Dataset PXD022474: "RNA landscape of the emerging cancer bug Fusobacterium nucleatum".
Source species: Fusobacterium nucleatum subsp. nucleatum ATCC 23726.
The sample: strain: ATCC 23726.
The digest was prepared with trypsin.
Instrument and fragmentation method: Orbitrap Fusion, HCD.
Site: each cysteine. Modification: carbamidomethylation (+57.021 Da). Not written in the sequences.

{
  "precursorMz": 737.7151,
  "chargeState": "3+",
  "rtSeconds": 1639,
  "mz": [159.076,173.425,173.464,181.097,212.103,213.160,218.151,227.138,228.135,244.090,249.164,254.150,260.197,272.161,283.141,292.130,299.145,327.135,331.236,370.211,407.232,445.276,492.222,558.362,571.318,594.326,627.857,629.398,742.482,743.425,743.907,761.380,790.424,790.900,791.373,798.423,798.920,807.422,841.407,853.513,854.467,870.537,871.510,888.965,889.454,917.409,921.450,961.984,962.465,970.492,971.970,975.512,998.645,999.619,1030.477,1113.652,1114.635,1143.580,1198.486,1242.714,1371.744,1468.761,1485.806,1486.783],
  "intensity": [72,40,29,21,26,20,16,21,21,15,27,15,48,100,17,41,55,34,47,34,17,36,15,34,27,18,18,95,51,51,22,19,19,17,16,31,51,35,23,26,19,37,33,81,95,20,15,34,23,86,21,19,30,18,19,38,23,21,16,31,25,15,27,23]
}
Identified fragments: [(260.20, "y2 +IK"), (331.24, "y3 +A"), (445.28, "y4 +N"), (558.36, "y5 +L"), (629.40, "y6 +A"), (742.48, "y7 +I"), (870.54, "y8 +Q"), (998.65, "y9 +K"), (1113.65, "y10 +D"), (1242.71, "y11 +E"), (1371.74, "y12 +E"), (1485.81, "y13 +N"), (807.42, "y14++ +Q"), (888.97, "y15++ +Y"), (970.49, "y16++ +Y"), (159.08, "b2 +TG"), (272.16, "b3 +I"), (853.51, "y8-NH3"), (1468.76, "y13-NH3"), (798.42, "y14-H2O++"), (798.92, "y14-NH3++"), (961.98, "y16-NH3++"), (254.15, "b3-H2O"), (228.14, "int. LN"), (292.13, "int. YQ"), (327.14, "int. YY"), (370.21, "int. ALNA")]
Hits:
  TGIYYQNEEDKQIALNAIK (prob. 99%)
Modifications: none | Theoretical neutral mass: 2210.1219 Da | Error: +0.7 ppm | Bond coverage: 16 of 18 | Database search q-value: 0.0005 | Source protein: Multifunctional fusion protein (msrB, D5RDT2) | Location: 276-294 | Organism: Fusobacterium nucleatum | Order not fixed by the main ion series: T1-G2, I18-K19